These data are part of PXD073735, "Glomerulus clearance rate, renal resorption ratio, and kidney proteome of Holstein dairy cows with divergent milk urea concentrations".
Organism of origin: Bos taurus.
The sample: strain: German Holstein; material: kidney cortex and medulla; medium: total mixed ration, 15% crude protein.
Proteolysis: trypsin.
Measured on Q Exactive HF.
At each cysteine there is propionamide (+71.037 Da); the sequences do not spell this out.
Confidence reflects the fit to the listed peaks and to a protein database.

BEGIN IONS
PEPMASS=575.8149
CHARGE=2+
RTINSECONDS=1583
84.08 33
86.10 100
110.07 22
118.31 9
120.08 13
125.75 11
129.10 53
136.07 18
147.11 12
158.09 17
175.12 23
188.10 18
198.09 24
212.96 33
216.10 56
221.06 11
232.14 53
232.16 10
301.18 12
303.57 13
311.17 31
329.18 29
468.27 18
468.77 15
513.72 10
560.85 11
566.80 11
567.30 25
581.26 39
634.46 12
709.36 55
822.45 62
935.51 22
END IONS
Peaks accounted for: y1 +R = 175.12; y2 +G = 232.14; y5 +AYD = 581.26; y6 +K = 709.36; y7 +L = 822.45; y8^2 +I = 468.27; b2 +NT = 216.10; b3 +I = 329.18; y1-NH3 = 158.09; b2-H2O = 198.09; b3-H2O = 311.17; a2 = 188.10; a3 = 301.18; prec-H2O^2 = 566.80; prec-NH3^2 = 567.30; Imm-K-NH3 = 84.08; Imm-L/I = 86.10; Imm-Y = 136.07
Match: NTILKAYDGR
Estimated confidence: 99%
Precursor error: +0.9 ppm
Explained intensity: 71%
Cleavages seen: 6 of 9
Source protein: Isocitrate dehydrogenase [NADP], mitochondrial (IDH2, Q04467)
Taxon: Bos taurus
Measured neutral mass: 1149.615 Da
Order not shown by the fragments: N1-T2, A6-D8